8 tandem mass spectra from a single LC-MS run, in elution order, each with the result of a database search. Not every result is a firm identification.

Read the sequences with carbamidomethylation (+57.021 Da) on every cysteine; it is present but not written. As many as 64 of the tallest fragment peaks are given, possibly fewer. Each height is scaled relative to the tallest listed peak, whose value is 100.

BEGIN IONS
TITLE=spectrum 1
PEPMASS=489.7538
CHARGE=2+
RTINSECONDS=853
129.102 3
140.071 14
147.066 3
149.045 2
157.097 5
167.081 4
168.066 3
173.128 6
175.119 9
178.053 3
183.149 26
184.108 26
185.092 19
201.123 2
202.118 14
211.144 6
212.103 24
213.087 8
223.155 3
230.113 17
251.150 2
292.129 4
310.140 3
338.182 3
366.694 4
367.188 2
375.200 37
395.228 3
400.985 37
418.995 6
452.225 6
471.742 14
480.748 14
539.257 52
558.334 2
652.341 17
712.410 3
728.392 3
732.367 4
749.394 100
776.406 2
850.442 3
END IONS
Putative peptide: QTPISNYR
Reliability: 99%
Identified fragments: {"y(6)": 749.394, "y(4)": 539.257, "y(6)²⁺": 375.200, "internal-PI-CO": 183.149, "b(2)-H2O": 212.103, "y(5)": 652.341, "b(2)": 230.113, "a(2)": 202.118, "prec-H2O²⁺": 480.748, "y(1)": 175.119, "b(2)-NH3": 213.087, "internal-IS-CO": 173.128, "internal-PI": 211.144, "y(3)": 452.225, "y(6)-NH3": 732.367, "b(3)-NH3": 310.140, "y(2)": 338.182, "y(7)": 850.442, "internal-IS": 201.123}

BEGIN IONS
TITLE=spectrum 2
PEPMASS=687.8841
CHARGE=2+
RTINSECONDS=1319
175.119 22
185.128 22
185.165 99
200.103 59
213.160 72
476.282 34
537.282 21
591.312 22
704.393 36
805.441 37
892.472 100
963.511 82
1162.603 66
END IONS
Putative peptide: VLAQASTLDTSLR
Reliability: 99%
Identified fragments: {"y(8)": 892.472, "a(2)": 185.165, "y(9)": 963.511, "b(2)": 213.160, "y(11)": 1162.603, "internal-AQ": 200.103, "y(7)": 805.441, "y(6)": 704.393, "y(4)": 476.282, "y(5)": 591.312, "internal-LA": 185.128, "y(1)": 175.119, "y(10)-H2O²⁺": 537.282}

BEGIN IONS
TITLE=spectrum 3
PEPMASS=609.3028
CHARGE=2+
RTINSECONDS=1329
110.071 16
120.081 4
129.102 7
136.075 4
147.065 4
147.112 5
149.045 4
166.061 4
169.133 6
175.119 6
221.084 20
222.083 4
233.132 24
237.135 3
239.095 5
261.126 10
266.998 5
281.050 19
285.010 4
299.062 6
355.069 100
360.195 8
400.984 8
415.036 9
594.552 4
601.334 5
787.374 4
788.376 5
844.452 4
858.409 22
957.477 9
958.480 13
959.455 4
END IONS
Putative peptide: M[Oxidation]IVAGFSAYSR
Reliability: 65%
Lower-ranked matches: M[Oxidation]LVAGFSAYSR [25%]
The I/L forms fit the peaks equally well.
Identified fragments, assuming the first: {"a(2)": 233.132, "y(8)": 858.409, "b(2)": 261.126, "y(9)": 957.477, "b(3)": 360.195, "y(1)": 175.119, "y(7)": 787.374, "imm. F": 120.081, "imm. Y": 136.075}

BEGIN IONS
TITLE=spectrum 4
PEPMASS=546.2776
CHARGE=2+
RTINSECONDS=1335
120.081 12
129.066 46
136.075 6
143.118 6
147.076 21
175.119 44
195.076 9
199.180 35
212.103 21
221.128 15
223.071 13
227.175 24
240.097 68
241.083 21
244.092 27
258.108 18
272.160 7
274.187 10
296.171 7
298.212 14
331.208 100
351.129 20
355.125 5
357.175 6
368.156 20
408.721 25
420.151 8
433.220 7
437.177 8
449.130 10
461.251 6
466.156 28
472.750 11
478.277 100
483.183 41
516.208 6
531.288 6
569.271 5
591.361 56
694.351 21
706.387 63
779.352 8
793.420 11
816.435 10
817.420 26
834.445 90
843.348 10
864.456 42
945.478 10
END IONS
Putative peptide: EQQDLFGVR
Reliability: 99%
Identified fragments: {"y(4)": 478.277, "y(3)": 331.208, "y(7)": 834.445, "b(2)-H2O": 240.097, "y(6)": 706.387, "y(5)": 591.361, "y(1)": 175.119, "b(4)-H2O": 483.183, "internal-QD": 244.092, "y(7)-NH3": 817.420, "y(7)-H2O²⁺": 408.721, "b(2)-NH3": 241.083, "b(3)-H2O": 368.156, "b(2)": 258.108, "imm. F": 120.081, "y(8)-H2O²⁺": 472.750, "y(2)": 274.187, "y(8)-NH3": 945.478, "y(7)-H2O": 816.435, "y(4)-NH3": 461.251, "internal-QDL": 357.175}

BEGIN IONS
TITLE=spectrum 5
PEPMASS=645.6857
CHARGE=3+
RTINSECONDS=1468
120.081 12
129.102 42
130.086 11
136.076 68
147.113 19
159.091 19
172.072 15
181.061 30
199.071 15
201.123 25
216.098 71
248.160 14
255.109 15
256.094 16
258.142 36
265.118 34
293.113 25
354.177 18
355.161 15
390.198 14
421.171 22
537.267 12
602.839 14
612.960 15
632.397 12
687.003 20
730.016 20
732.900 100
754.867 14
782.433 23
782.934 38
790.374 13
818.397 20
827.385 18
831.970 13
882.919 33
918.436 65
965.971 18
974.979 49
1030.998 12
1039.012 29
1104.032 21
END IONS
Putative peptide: NGTVVPYTDDKITVAITK
Reliability: 90%
Identified fragments: {"y(13)²⁺": 732.900, "imm. Y": 136.076, "y(1)-H2O": 129.102, "y(14)²⁺ M+1": 782.934, "internal-GTV": 258.142, "y(14)²⁺": 782.433, "y(1)": 147.113, "b(4)-H2O": 354.177, "b(3)-NH3": 256.094, "b(2)": 172.072, "b(3)-H2O": 255.109, "b(4)-NH3": 355.161, "y(11)²⁺": 602.839, "y(2)": 248.160, "y(15)²⁺": 831.970, "y(6)": 632.397, "y(1)-NH3": 130.086}

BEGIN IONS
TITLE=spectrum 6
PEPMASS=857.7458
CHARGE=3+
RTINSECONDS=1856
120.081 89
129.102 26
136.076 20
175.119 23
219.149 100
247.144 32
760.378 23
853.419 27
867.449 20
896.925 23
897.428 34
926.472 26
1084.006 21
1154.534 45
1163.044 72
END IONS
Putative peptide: FVGTCTIGTDHLDLDYFAEAGIR
Reliability: 90%
Identified fragments: {"a(2)": 219.149, "imm. F": 120.081, "y(21)²⁺": 1163.044, "y(21)-NH3²⁺": 1154.534, "y(16)²⁺ M+1": 897.428, "b(2)": 247.144, "y(8)": 926.472, "y(1)": 175.119, "y(16)²⁺": 896.925, "y(13)²⁺": 760.378, "y(19)²⁺": 1084.006, "imm. Y": 136.076}

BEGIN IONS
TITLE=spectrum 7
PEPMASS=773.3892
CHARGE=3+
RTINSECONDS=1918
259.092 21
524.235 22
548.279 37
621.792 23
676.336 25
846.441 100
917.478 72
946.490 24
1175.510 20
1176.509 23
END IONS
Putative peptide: TQQSTEEIEELIAGLQSGTQR
Reliability: 90%
Identified fragments: {"y(8)": 846.441, "y(9)": 917.478, "y(5)": 548.279, "y(6)": 676.336, "b(10) M+1": 1176.509, "internal-EE": 259.092, "b(10)": 1175.510}

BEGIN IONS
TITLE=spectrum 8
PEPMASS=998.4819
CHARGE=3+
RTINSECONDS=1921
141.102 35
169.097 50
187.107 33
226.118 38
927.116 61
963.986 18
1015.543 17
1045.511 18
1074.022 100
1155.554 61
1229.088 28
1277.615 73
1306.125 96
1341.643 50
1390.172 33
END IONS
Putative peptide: DVPAGPFYGYNRPGAEASEGIIANWWR
Reliability: 90%
Identified fragments: {"y(19)²⁺": 1074.022, "y(23)²⁺": 1306.125, "y(22)²⁺": 1277.615, "y(25)³⁺": 927.116, "y(20)²⁺": 1155.554, "y(24)²⁺": 1341.643, "internal-PA": 169.097, "internal-PAG": 226.118, "internal-PA-CO": 141.102, "y(25)²⁺": 1390.172, "a(2)": 187.107, "y(21)²⁺": 1229.088, "y(18)²⁺": 1045.511, "y(17)²⁺": 963.986, "y(8)": 1015.543}

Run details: Proteins briefly run into SDS-PAGE, excised as a single band, trypsin-digested; peptides analysed by LC-MS/MS on an Orbitrap Astral. Recorded for this sample: material: biological traces on historical clothing; extract: SDS-PAGE single band, trypsin digest. Digestion was done with trypsin. Analysis was carried out on Orbitrap Astral.